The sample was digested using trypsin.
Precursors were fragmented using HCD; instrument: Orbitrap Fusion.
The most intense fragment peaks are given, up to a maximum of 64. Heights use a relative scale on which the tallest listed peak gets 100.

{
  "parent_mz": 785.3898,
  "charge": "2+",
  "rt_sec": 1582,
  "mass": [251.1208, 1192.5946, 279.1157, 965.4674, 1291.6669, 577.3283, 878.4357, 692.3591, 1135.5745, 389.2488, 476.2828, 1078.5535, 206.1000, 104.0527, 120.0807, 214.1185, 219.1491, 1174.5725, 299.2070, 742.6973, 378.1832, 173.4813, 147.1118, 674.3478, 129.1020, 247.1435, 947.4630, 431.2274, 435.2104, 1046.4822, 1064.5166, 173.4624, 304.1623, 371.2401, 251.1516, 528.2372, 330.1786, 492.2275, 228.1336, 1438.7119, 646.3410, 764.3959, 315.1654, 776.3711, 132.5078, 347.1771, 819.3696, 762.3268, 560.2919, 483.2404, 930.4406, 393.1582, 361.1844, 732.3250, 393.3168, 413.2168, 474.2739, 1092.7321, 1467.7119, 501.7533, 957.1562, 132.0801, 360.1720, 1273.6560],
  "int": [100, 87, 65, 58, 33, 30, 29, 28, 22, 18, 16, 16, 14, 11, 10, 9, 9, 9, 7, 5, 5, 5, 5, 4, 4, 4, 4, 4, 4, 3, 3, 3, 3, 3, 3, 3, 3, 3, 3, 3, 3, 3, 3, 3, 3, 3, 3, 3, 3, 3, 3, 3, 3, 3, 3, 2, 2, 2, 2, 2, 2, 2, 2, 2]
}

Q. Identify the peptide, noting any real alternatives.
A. MFVGGLSWDTSK[+114.0429]K
Chance of being right: 0.99
Alternatives: nothing close

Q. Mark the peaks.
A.
mz,ion
104.0527,imm. M
120.0807,imm. F
129.1020,y1-18
147.1118,y1
214.1185,internal VGG
219.1491,internal FV-28
228.1336,internal GGL
247.1435,internal FV
251.1208,a2
279.1157,b2
315.1654,internal GGLS
330.1786,internal SK[+114.0429]
360.1720,b3-18
361.1844,internal FVGG
371.2401,y2-18
378.1832,b3
389.2488,y2
413.2168,internal TSK[+114.0429]-18
431.2274,internal TSK[+114.0429]
435.2104,b4
476.2828,y3
483.2404,y7^2+
492.2275,b5
577.3283,y4
646.3410,y11^2+
674.3478,y5-18
692.3591,y5
776.3711,p-18^2+
878.4357,b8
947.4630,y7-18
965.4674,y7
1078.5535,y8
1135.5745,y9
1174.5725,y10-18
1192.5946,y10
1273.6560,y11-18
1291.6669,y11
1438.7119,y12

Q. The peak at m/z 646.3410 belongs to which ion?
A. m/z 646.3410 is assigned as y11^2+, that is, the last 11 residues (VGGLSWDTSKK), charge 2+.

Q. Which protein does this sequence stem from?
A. Heterogeneous nuclear ribonucleoprotein A/B (Hnrnpab, Q99020), residues 77 to 89.

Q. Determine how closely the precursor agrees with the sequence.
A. The error is -0.4 ppm relative to the theoretical m/z of 785.3901.